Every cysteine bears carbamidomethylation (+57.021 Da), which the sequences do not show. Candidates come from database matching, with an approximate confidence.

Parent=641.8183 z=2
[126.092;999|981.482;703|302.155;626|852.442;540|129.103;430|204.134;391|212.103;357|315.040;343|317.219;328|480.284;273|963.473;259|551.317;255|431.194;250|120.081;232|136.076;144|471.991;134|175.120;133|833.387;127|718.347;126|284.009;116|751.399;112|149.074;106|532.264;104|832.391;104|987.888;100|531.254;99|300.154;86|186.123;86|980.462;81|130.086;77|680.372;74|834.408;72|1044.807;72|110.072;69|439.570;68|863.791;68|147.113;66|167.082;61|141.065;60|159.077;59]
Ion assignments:
m/z 129.10: y(1)-H2O
m/z 130.09: y(1)-NH3
m/z 136.08: Imm-Y
m/z 147.11: y(1)
m/z 186.12: y(2)-H2O
m/z 204.13: y(2)
m/z 302.16: b(2)
m/z 317.22: y(3)
m/z 431.19: b(3)
m/z 480.28: y(4)
m/z 531.25: b(9)-H2O++
m/z 551.32: y(5)
m/z 680.37: y(6)
m/z 751.40: y(7)
m/z 852.44: y(8)
m/z 963.47: y(9)-H2O
m/z 981.48: y(9)
Peptide matches:
1) (+42.01)-MKETAEAYLGK - near certain, 99%
Monoisotopic mass: 1281.6275 Da; Mass error: -4.2 ppm; Matched intensity: 56%; Protein: Endoplasmic reticulum chaperone BiP (HSPA5, P11021); Organism: Homo sapiens; Precursor neutral mass: 1281.622 Da

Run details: The sample under study is from Homo sapiens. Peptides were generated by digestion with trypsin. The peptide ions were fragmented by HCD.